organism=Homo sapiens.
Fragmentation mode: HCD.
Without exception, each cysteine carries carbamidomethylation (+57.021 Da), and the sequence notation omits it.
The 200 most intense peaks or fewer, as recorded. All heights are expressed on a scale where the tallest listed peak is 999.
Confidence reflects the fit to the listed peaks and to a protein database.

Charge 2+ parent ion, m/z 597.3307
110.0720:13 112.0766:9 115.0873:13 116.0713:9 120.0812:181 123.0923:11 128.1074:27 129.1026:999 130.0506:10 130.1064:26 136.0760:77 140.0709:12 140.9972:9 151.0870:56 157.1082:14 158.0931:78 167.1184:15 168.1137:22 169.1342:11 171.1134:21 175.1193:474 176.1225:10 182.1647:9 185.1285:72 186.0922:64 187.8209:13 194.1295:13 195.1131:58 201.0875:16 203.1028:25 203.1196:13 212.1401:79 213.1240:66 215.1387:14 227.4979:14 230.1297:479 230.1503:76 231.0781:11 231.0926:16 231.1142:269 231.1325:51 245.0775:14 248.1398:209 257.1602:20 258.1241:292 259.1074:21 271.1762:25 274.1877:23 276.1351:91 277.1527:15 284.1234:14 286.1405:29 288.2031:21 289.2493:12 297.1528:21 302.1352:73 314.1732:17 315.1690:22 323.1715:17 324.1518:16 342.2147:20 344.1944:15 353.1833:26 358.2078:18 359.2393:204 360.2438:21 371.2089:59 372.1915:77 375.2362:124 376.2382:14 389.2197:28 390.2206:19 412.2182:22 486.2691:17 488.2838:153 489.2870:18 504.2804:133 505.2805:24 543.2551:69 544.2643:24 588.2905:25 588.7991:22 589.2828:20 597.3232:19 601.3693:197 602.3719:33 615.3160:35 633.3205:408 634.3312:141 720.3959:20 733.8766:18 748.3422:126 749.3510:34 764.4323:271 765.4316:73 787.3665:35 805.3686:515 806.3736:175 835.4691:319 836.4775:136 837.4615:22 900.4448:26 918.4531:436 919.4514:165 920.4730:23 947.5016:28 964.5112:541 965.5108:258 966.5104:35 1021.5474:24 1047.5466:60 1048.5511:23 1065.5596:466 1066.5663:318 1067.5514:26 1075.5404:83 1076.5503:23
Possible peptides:
  KTEAYLEAIR [0.99]
Mods: none
Chemical formula: C53H88N14O17
Error: +1.4 ppm
From protein: Secretogranin-3 (SCG3, Q8WXD2)
Neutral mass: 1192.647 Da
Assigned peaks:
y1 +R 175.1193
y2 +I 288.2031
y3 +A 359.2393
y4 +E 488.2838
y5 +L 601.3693
y6 +Y 764.4323
y7 +A 835.4691
y8 +E 964.5112
y9 +T 1065.5596
b2 +KT 230.1503
b5^2 +EAY 297.1528
y1-H2O 157.1082
y1-NH3 158.0931
y2-NH3 271.1762
y3-NH3 342.2147
y9-H2O 1047.5466
b2-H2O 212.1401
b2-NH3 213.1240
b4-H2O 412.2182
internal TEA-H2O 284.1234
internal TEA 302.1352
internal LEA 314.1732
imm(Y) 136.0760
y1 M+1 176.1225
y3 M+1 360.2438
y4 M+1 489.2870
y5 M+1 602.3719
y6 M+1 765.4316
y7 M+1 836.4775
y8 M+1 965.5108
y8 M+2 966.5104
y9-H2O M+1 1048.5511
y9 M+1 1066.5663
Apparently also in the isolation window: QFLGDEETVR, 2+, precursor 597.30. Ions: y2 274.1877, b2 276.1351, y3 375.2362, b3 389.2197, y4 504.2804, y5 633.3205, y7 805.3686, y8 918.4531